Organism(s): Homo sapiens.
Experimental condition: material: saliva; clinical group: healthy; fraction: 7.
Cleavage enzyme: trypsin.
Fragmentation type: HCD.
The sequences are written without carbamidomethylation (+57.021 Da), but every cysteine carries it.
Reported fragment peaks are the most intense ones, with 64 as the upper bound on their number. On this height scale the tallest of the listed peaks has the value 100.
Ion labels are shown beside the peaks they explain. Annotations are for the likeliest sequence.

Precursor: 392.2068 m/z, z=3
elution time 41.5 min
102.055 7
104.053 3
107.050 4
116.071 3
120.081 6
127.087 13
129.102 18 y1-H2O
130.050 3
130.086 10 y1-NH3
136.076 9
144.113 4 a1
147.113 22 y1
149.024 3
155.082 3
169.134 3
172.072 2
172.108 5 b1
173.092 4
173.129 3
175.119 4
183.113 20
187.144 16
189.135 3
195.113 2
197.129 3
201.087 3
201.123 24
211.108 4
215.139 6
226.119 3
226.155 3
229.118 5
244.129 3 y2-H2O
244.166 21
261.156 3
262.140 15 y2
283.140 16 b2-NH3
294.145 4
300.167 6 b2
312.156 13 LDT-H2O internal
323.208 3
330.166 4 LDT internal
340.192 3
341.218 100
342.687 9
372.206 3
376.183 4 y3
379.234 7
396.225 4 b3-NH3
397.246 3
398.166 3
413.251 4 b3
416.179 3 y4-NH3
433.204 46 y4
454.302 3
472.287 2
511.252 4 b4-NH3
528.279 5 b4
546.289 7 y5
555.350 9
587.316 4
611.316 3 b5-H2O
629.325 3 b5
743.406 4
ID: (+43.01)-KQLDTLGNDK (confident)
Molecular formula: C48H83N15O19 | Mass error: -0.3 ppm | Explained intensity: 37% | Bond coverage: 9 of 9 | From protein: Keratin, type II cytoskeletal 4 (KRT4, P19013) | Location: 197-206 | Protein's organism: Homo sapiens | Measured neutral mass: 1173.599 Da